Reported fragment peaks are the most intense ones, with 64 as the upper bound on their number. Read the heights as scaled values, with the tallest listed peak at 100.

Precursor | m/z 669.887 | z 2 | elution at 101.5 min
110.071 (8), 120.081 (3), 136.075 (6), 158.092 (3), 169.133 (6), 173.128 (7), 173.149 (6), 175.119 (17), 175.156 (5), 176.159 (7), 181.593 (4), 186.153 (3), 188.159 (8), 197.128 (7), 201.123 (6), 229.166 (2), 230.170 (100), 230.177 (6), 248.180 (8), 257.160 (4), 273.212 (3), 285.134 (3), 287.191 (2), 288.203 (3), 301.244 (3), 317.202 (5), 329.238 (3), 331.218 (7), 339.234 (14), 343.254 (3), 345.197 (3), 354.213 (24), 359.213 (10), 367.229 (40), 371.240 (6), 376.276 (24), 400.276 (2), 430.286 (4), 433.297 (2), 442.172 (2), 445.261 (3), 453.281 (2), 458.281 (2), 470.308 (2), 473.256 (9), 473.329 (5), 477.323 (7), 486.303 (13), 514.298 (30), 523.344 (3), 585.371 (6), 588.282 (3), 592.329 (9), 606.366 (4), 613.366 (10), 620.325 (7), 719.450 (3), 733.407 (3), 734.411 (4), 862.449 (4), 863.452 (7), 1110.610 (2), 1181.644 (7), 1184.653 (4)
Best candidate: [TMT6plex]-ENFLETK[TMT6plex]
Posterior probability: 0.99
Theoretical neutral mass: 1337.7597 Da; Backbone bonds with an ion: 6 of 6; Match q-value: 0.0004; Order not shown by the fragments: none
Peak annotations:
Imm-F: 120.081
whole tag: 230.170
a_1: 331.218
b_1: 359.213
y_1: 376.276
a_2: 445.261
b_2: 473.256
y_2: 477.323
a_3: 592.329
y_3: 606.366
b_3: 620.325
y_4: 719.450
b_4: 733.407
b_5: 862.449

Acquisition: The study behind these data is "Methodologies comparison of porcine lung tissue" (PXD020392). organism=Sus scrofa domesticus. Proteolysis: trypsin. Spectra were recorded on Orbitrap Fusion Lumos using HCD fragmentation.